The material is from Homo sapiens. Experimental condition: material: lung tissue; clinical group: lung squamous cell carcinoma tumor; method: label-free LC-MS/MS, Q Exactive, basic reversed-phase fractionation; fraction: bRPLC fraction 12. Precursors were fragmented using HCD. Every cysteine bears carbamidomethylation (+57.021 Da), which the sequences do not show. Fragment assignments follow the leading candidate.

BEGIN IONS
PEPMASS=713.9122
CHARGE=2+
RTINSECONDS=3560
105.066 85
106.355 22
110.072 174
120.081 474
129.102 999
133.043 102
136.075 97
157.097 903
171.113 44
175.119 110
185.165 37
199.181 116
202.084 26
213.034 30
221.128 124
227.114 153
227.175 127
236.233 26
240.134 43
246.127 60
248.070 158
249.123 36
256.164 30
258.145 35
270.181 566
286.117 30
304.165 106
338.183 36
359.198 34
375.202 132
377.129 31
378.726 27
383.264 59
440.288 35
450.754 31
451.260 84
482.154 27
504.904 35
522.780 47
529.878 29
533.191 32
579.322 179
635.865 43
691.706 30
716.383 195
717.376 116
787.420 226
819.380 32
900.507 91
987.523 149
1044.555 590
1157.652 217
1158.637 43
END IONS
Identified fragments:
175.119 → y(1) +R
338.183 → y(2) +Y
451.260 → y(3) +I
579.322 → y(4) +Q
716.383 → y(5) +H
787.420 → y(6) +A
900.507 → y(7) +L
450.754 → y(7) 2+
987.523 → y(8) +S
1044.555 → y(9) +G
522.780 → y(9) 2+
1157.652 → y(10) +L
635.865 → y(11) 2+ +L
157.097 → b(1) +(+43.01)-I
270.181 → b(2) +L
383.264 → b(3) +L
440.288 → b(4) +G
129.102 → a(1)
171.113 → int. LG
199.181 → int. LL-CO
227.175 → int. LL
240.134 → int. LGS-H2O
258.145 → int. LGS
110.072 → immonium H
136.075 → immonium Y
First choice: (+43.01)-ILLGSLAHQIYR
ID confidence: 0.99
PTMs: carbamylation on the N-terminus
Matched intensity: 72%
Bonds covered: 11 of 11
Protein: 3-hydroxyisobutyrate dehydrogenase, mitochondrial (HIBADH, P31937)
Taxon: Homo sapiens
Observed mass: 1425.810 Da
Order taken from the database: none